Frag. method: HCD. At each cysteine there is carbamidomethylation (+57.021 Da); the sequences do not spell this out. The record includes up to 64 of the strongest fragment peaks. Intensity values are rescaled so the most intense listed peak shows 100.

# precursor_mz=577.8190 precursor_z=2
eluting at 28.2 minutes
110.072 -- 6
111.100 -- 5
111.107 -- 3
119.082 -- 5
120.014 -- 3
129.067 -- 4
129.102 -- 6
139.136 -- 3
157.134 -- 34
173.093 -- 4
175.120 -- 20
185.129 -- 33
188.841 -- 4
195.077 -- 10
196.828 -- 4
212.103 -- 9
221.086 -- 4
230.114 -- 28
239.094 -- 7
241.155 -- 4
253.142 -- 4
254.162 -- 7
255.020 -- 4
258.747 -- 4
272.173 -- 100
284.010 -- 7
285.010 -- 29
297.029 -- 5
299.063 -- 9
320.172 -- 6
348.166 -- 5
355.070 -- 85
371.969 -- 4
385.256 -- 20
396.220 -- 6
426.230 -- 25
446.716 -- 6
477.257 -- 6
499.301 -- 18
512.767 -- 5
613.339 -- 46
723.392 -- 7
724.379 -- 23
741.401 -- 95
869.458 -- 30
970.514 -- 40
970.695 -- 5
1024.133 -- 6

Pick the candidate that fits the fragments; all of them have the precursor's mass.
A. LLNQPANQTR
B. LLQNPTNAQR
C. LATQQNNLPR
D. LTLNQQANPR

C (LATQQNNLPR). Matched b and y ions: 1 for A, 1 for B, 9 for C and 2 for D.

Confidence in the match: 0.99
Assigned peaks: 175.120 [y1]; 272.173 [y2]; 385.256 [y3]; 499.301 [y4]; 613.339 [y5]; 741.401 [y6]; 869.458 [y7]; 970.514 [y8]; 185.129 [b2]; 254.162 [y2-18]; 724.379 [y6-17]; 512.767 [y9-17^2+]; 396.220 [b4-18]; 157.134 [a2]; 173.093 [AT internal]; 212.103 [TQ-18 internal]; 230.114 [TQ internal]